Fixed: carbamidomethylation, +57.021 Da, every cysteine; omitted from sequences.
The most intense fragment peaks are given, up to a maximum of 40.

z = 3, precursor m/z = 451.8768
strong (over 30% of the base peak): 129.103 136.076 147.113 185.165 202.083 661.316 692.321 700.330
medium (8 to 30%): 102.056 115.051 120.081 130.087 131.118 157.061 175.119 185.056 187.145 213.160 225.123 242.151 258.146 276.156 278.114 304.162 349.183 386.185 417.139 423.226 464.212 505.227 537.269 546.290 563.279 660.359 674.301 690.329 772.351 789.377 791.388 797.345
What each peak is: 136.076 = immonium Y, 147.113 = y1, 129.103 = y1-H2O, 130.087 = y1-NH3, 102.056 = immonium E, 505.227 = y4, 797.345 = y6
Top candidate: KVDVDEYDENK
Probability: 85%
PTMs: none
Precursor error: -0.8 ppm
Cleavages seen: 3 of 10
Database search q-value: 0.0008
Protein match: Actin-related protein 2/3 complex subunit 5 (ARPC5, O15511)
Organism: Homo sapiens
Measured neutral mass: 1352.609 Da
Residues the ladder does not order: K1-D5, E6-Y7, D8-N10

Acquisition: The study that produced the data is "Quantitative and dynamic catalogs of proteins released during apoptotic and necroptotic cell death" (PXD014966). The sample analysed here came from Homo sapiens. Sample conditions: time: 7 h; method: label-free. The enzyme used for digestion was trypsin. For these spectra the fragmentation method was HCD.